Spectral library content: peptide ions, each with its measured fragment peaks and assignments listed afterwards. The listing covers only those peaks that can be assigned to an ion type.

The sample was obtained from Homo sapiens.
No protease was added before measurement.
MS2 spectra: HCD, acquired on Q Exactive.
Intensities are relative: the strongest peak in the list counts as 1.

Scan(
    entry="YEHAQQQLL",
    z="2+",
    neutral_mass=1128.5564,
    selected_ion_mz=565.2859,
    mzs=np.array([84.045,86.097,101.071,102.055,110.072,132.102,136.076,242.150,245.186,257.125,370.654,379.167,430.171,434.682,443.196,499.743,501.209,629.268,757.323,885.383,998.464]),
    intensities=np.array([0.196,1.000,0.223,0.110,0.181,0.265,0.229,0.041,0.144,0.043,0.052,0.143,0.054,0.126,0.116,0.067,0.042,0.117,0.157,0.281,0.052]),
    annotation=["Imm-E-H2O","Imm-L/I","Imm-Q","Imm-E","Imm-H","y1","Imm-Y","QL internal","y2","QQ internal","b6-NH3 2+","b6 2+","b3","b7-NH3 2+","b7 2+","b8 2+","b4","b5","b6","b7","b8"]
)
Certainty: 0.99

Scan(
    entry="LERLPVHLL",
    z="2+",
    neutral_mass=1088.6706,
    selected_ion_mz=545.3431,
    mzs=np.array([84.045,86.097,102.055,110.072,132.102,215.139,243.133,245.186,251.150,382.245,399.232,423.253,479.796,488.804,512.318,680.445,708.440,845.500]),
    intensities=np.array([0.052,0.803,0.068,0.653,0.152,0.138,0.148,0.129,0.074,0.094,0.033,1.000,0.390,0.085,0.037,0.090,0.569,0.235]),
    annotation=["Imm-E-H2O","Imm-L/I","Imm-E","Imm-H","y1","a2","b2","y2","HL internal","y3","b3","b7 2+","b8 2+","y8 2+","b4","a6","b6","b7"]
)
Certainty: 0.99

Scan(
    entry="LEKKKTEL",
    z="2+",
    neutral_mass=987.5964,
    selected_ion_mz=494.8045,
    mzs=np.array([74.061,84.045,84.081,86.097,102.056,132.102,215.139,243.134,373.743,429.257,438.264,485.803,490.289,618.380,728.466,746.474,857.514,875.520]),
    intensities=np.array([0.092,0.251,0.819,1.000,0.198,0.073,0.543,0.478,0.390,0.606,0.595,0.084,0.078,0.281,0.081,0.571,0.071,0.090]),
    annotation=["Imm-T","Imm-E-H2O","Imm-K-NH3","Imm-L/I","Imm-E","y1","a2","b2","y6 2+","b7 2+","y7 2+","prec-H2O 2+","y4","y5","b6","y6","b7","y7"]
)
Certainty: 0.85
Lower-ranked matches: LEKKKETI [0.15]

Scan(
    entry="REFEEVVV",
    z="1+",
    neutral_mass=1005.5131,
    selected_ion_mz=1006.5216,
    mzs=np.array([72.081,120.081,286.151,328.188,562.262,691.304,773.340,790.366,861.441,872.422,889.437,988.516,989.495]),
    intensities=np.array([0.117,0.061,0.080,0.071,0.344,0.367,0.164,0.140,0.120,0.113,0.276,0.183,1.000]),
    annotation=["Imm-V","Imm-F","b2","EVV internal","b4","b5","b6-NH3","b6","a7","b7-NH3","b7","prec-H2O","prec-NH3"]
)
Certainty: 0.95